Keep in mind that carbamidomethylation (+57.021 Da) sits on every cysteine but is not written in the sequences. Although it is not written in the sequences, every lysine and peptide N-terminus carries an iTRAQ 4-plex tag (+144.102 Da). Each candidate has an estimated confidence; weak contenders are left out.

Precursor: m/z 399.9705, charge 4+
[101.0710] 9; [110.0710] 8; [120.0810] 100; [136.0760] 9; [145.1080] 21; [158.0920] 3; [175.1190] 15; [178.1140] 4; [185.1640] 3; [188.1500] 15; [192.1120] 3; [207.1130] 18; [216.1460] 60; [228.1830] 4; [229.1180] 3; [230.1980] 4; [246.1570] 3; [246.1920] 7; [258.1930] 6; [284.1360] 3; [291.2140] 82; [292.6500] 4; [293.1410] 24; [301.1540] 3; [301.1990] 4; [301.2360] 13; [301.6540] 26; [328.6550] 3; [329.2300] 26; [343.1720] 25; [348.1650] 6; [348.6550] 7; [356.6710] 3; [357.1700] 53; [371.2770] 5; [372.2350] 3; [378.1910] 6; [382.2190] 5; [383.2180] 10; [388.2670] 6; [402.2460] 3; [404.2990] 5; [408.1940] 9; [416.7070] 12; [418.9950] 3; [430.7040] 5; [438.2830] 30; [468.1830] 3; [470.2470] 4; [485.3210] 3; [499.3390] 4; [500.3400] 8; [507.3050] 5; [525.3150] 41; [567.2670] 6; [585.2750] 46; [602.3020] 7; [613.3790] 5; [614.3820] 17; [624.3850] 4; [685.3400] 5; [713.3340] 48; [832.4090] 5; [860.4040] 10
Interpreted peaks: 291.21 y1 +K; 438.28 y2 +F; 525.32 y3 +S; 624.39 y4 +V; 246.16 b1 +T; 383.22 b2 +H; 192.11 b2++; 470.25 b3 +S; 585.28 b4 +D; 293.14 b4++; 713.33 b5 +Q; 357.17 b5++; 860.40 b6 +F; 430.70 b6++; 507.31 y3-H2O; 567.27 b4-H2O; 284.14 b4-H2O++; 348.17 b5-H2O++; 348.66 b5-NH3++; 685.34 a5; 832.41 a6; 468.18 internal-HSDQ; 101.07 Q immonium; 110.07 H immonium; 120.08 F immonium; 145.11 whole tag
Leading candidate: THSDQFLVSFK
Assignment confidence: 99%
PTMs: only the fixed ones; Mass error: -1.4 ppm; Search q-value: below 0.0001; From protein: ATP synthase F(1) complex subunit gamma, mitochondrial (Atp5f1c, Q91VR2); Location: 144-154; Observed mass: 1595.853 Da; Order not fixed by the main ion series: none

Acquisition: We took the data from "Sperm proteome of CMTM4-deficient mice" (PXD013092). The sample was taken from Mus musculus. Sample conditions: material: sperm; itraq mix: Cmtm4 knockout and wild type. Cleavage enzyme: trypsin. MS/MS acquired on Q Exactive.